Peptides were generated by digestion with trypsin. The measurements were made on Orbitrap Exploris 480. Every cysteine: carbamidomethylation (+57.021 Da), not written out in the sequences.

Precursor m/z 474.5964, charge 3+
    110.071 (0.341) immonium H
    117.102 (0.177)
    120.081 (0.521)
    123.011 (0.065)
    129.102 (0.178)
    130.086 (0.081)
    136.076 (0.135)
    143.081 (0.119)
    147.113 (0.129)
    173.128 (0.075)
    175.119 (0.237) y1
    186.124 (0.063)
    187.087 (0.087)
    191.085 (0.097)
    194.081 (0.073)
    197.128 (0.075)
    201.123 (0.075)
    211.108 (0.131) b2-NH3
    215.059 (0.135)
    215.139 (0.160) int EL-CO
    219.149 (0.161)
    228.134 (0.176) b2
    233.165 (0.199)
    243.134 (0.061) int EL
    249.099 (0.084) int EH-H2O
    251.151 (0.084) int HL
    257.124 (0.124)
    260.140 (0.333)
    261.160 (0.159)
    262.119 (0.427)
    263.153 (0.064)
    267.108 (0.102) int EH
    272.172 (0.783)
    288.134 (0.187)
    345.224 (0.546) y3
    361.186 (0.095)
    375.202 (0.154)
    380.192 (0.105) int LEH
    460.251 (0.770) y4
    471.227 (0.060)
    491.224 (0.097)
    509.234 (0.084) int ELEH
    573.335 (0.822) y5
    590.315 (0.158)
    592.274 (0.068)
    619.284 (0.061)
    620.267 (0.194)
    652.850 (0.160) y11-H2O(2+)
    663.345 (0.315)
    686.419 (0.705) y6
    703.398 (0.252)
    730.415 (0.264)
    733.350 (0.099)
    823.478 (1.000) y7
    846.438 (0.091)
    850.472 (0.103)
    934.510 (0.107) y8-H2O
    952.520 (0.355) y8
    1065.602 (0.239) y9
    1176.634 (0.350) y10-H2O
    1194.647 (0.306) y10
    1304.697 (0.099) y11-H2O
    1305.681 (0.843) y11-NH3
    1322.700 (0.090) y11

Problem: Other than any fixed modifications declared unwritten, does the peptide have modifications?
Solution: None to report.

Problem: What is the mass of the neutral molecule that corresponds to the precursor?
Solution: The value is 1420.767 Da, the product of (m/z − 1.00728) and 3.

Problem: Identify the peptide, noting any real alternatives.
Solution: {"VQELEHLIDGLR": 0.99}